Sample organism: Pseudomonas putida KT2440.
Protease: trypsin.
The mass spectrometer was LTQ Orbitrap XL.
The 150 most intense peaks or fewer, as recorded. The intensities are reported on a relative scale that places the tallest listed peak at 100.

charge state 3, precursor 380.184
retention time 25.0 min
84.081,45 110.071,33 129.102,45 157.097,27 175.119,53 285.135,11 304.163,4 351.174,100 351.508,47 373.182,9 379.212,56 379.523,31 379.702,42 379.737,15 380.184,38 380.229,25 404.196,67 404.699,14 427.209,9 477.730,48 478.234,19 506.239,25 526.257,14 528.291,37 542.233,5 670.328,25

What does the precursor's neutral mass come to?
1137.530 Da; that is (m/z − 1.00728) times 3.

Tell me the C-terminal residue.
Residue: arginine (R).

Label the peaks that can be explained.
84.081,K-NH3 immonium
110.071,H immonium
157.097,a2
175.119,y1
285.135,internal-FH
304.163,a3
351.174,y8(3+)
351.508,y8(3+) iso1
380.184,p(3+)
404.196,y6(2+)
404.699,y6(2+) iso1
427.209,y3
477.730,y7(2+)
478.234,y7(2+) iso1
526.257,y8(2+)
542.233,y4
670.328,y5

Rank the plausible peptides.
SPFHKDHDR (near certain)